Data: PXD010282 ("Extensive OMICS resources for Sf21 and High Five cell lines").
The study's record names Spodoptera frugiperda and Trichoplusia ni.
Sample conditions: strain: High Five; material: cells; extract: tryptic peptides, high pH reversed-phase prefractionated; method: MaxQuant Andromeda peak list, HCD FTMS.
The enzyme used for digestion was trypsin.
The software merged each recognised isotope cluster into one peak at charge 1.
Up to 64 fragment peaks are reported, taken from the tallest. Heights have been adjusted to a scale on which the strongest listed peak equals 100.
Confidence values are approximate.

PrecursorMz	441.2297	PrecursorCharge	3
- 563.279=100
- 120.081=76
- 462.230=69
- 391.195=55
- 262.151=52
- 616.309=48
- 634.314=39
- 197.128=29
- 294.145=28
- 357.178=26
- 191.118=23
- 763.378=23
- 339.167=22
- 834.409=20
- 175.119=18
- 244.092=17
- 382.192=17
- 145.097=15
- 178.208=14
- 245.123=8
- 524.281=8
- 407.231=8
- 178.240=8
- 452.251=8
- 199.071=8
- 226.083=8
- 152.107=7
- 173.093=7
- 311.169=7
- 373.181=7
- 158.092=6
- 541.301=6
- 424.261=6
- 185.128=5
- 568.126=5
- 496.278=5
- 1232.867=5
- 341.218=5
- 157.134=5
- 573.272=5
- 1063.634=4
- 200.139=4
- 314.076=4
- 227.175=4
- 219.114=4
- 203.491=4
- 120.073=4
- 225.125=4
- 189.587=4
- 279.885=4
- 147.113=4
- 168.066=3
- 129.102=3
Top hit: ENLLAFATAESR [firm]
Precursor error: -0.1 ppm | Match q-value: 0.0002 | Species: Trichoplusia ni | Precursor neutral mass: 1320.667 Da | Order not shown by the fragments: E1-N2, L4-A5
Ions assigned:
- 563.279=100 "y5+"
- 120.081=76 "imm F"
- 462.230=69 "y4+"
- 391.195=55 "y3+"
- 262.151=52 "y2+"
- 616.309=48 "y6-H2O+"
- 634.314=39 "y6+"
- 197.128=29 "unassigned"
- 294.145=28 "unassigned"
- 357.178=26 "b3+"
- 191.118=23 "int(AF-CO)"
- 763.378=23 "y7-H2O+"
- 339.167=22 "b3-H2O+"
- 834.409=20 "y8-H2O+"
- 175.119=18 "y1+"
- 244.092=17 "b2+"
- 382.192=17 "y7-H2O++"
- 145.097=15 "int(AT-CO)"
- 178.208=14 "unassigned"
- 245.123=8 "y2-NH3+"
- 524.281=8 "unassigned"
- 407.231=8 "unassigned"
- 178.240=8 "unassigned"
- 452.251=8 "b4-H2O+"
- 199.071=8 "unassigned"
- 226.083=8 "b2-H2O+"
- 152.107=7 "unassigned"
- 173.093=7 "int(AT)"
- 311.169=7 "unassigned"
- 373.181=7 "y3-H2O+"
- 158.092=6 "y1-NH3+"
- 541.301=6 "b5+"
- 424.261=6 "unassigned"
- 185.128=5 "int(LA)"
- 568.126=5 "unassigned"
- 496.278=5 "unassigned"
- 1232.867=5 "unassigned"
- 341.218=5 "int(NLL)"
- 157.134=5 "int(LA-CO)"
- 573.272=5 "unassigned"
- 1063.634=4 "unassigned"
- 200.139=4 "unassigned"
- 314.076=4 "unassigned"
- 227.175=4 "int(LL)"
- 219.114=4 "int(AF)"
- 203.491=4 "unassigned"
- 120.073=4 "unassigned"
- 225.125=4 "unassigned"
- 189.587=4 "unassigned"
- 279.885=4 "unassigned"
- 147.113=4 "unassigned"
- 168.066=3 "unassigned"
- 129.102=3 "unassigned"